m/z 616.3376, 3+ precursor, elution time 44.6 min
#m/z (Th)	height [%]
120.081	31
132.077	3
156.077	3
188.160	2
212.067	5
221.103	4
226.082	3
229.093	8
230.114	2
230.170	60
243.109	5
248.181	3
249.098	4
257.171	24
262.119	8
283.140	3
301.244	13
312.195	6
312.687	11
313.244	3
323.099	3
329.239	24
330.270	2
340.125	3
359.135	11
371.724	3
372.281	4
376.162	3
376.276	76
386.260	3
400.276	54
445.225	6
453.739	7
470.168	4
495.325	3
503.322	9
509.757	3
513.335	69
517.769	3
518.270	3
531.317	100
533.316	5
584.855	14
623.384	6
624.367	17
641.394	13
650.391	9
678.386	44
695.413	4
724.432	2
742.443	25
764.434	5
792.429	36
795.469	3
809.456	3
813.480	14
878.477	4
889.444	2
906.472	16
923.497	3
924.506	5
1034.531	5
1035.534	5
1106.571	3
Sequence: [TMT6plex]-VAMFNNQATQHK[TMT6plex]
Probability correct: 0.99
PTMs: a TMT 6/10/11-plex tag on the N-terminus and a TMT 6/10/11-plex tag on K12 | Calculated mass: 1845.9925 Da | Error: -0.8 ppm | Intensity explained: 86% | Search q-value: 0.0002 | From protein: EG:152A3.3 protein (EG:152A3.3, O46052) | Organism: Drosophila melanogaster | Neutral mass: 1845.991 Da
Peak identities: 120.081: Imm-F, 229.093: int NN, 230.114: int TQ, 230.170: cleaved tag, 243.109: int NQ, 257.171: y2^2+, 262.119: int FN, 301.244: a1, 312.687: y3-NH3^2+, 329.239: b1, 371.724: y4^2+, 372.281: a2, 376.162: int FNN, 376.276: y1, 400.276: b2, 495.325: y2-H2O, 503.322: a3, 513.335: y2, 531.317: b3, 623.384: y3-H2O, 624.367: y3-NH3, 641.394: y3, 650.391: a4, 678.386: b4, 724.432: y4-H2O, 742.443: y4, 764.434: a5, 792.429: b5, 795.469: y5-H2O, 813.480: y5, 878.477: a6, 889.444: b6-NH3, 906.472: b6, 924.506: y6-NH3, 1034.531: b7, 1035.534: b7 isotope

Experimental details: Organism(s): Drosophila melanogaster. Protein digestion was performed with trypsin. Spectra were recorded on Orbitrap Fusion using HCD fragmentation.